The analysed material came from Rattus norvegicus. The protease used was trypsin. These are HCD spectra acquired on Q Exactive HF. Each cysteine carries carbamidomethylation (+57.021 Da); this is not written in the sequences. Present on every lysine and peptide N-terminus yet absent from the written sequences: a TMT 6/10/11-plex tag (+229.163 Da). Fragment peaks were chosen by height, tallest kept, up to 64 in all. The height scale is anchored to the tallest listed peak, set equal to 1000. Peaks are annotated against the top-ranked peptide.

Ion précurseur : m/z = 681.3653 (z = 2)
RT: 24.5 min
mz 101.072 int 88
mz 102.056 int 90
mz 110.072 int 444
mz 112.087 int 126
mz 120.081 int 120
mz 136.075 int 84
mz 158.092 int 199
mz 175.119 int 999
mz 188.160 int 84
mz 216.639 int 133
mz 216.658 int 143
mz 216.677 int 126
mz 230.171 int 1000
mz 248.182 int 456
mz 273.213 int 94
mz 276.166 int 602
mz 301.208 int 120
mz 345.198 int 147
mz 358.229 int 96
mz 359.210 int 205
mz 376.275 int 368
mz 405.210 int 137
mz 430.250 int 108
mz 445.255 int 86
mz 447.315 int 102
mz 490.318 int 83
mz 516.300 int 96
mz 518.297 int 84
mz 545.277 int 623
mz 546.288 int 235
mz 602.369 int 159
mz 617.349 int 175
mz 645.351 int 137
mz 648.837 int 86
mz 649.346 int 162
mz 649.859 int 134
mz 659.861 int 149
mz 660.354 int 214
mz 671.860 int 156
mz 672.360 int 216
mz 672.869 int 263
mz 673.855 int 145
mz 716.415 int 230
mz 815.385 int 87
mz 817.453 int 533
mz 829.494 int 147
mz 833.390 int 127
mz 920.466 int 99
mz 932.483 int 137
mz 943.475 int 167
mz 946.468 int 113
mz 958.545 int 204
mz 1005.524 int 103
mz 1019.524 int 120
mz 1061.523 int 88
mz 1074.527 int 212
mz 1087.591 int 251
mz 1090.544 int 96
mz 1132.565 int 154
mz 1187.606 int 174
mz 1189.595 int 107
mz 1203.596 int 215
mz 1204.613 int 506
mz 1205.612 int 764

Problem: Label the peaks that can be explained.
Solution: y1 +R at 175.119; y9 at 817.453; y10 +D at 932.483; y11 +E at 1061.523; b1 +A at 301.208; b2 +E at 430.250; b3 +D at 545.277; b7 at 833.390; b8 +L at 946.468; b10 +GA at 1074.527; b11 +L at 1187.606; y1-NH3 at 158.092; a1 at 273.213; precursor-H2O++ at 672.360; E immonium at 102.056; R-NH3 immonium at 112.087; tag ion at 230.171

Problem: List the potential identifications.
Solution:
  AEDSGGSLGALR - secure

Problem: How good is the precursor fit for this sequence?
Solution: Expected m/z 681.3648; deviation +0.8 ppm.

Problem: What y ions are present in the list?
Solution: y1, y9, y10 and y11.

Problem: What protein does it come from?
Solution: RAS protein activator like 1 (Rasal1, D3ZHY9), residues 239 to 250.